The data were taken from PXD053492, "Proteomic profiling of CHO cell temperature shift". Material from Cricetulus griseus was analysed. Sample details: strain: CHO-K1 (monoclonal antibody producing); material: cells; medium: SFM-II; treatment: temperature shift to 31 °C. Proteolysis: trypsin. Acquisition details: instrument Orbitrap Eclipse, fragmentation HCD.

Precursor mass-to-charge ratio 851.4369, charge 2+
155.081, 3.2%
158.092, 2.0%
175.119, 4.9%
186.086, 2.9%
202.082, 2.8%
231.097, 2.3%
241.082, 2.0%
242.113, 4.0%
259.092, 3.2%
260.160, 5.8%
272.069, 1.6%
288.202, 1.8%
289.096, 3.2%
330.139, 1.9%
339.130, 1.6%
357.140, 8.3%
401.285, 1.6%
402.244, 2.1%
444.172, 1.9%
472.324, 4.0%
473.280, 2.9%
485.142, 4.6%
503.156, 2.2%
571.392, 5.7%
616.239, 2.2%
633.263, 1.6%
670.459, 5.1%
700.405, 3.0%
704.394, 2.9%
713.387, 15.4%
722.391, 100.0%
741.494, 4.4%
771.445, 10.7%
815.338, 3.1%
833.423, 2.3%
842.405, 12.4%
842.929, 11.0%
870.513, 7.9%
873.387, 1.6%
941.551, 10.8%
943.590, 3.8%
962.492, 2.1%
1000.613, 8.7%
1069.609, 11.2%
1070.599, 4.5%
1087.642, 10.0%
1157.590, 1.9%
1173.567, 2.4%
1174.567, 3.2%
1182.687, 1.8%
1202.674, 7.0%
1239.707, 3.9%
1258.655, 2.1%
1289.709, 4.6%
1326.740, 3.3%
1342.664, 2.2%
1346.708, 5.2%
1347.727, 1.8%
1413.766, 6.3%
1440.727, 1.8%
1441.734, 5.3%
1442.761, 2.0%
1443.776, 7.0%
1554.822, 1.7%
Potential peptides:
  QC[Carbamidomethyl]SSGLQAVANIAGGIR - secure, 99%
Modified residues: carbamidomethylation on C2 | Calculated monoisotopic mass: 1700.8628 Da | Precursor neutral mass: 1700.859 Da | Stretches of unproven order: Q1-C2, N11-I12
Peak assignments:
y1: 175.119
y2: 288.202
y4: 402.244
y5: 473.280
y7: 700.405
y8: 771.445
y9: 870.513
y10: 941.551
y11: 1069.609
y12: 1182.687
y13: 1239.707
y14: 1326.740
y15: 1413.766
b2: 289.096
b6: 633.263
y1-NH3: 158.092
b2-NH3: 272.069
b5-NH3: 503.156
b6-NH3: 616.239
b8-NH3: 815.338
precursor-NH3^2: 842.929
internal AGG: 186.086
Further peaks fit a co-eluting peptide: EEPGSDSGTTAVVALIR/2 at m/z 851.44, with b2 259.092, y3 401.285, y4 472.324, y5 571.392, y6 670.459, y7 741.494, y9 943.590, y10 1000.613, y11 1087.642, y12 1202.674, y15 1443.776